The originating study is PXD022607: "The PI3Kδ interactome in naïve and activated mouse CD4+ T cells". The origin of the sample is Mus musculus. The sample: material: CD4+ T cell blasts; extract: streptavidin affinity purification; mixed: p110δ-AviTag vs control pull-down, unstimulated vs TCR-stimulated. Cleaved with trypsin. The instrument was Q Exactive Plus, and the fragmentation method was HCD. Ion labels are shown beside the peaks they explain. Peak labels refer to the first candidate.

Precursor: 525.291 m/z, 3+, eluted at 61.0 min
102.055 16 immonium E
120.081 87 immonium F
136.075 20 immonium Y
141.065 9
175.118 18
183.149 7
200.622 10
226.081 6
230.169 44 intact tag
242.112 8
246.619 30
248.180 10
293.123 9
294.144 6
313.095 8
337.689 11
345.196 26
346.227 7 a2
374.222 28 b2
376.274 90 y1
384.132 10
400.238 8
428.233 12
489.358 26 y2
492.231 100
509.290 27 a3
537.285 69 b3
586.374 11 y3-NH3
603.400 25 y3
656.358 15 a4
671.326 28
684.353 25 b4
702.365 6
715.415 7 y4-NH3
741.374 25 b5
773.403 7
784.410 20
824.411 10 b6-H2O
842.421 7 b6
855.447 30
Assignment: (tmt)-GSYFGTENLK(tmt) (0.99)
Calculated monoisotopic mass: 1572.8554 Da
Matched intensity: 59%
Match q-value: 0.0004
Source protein: Nuclear RNA export factor 1 (Nxf1, Q99JX7)
Species: Mus musculus
Measured neutral mass: 1572.851 Da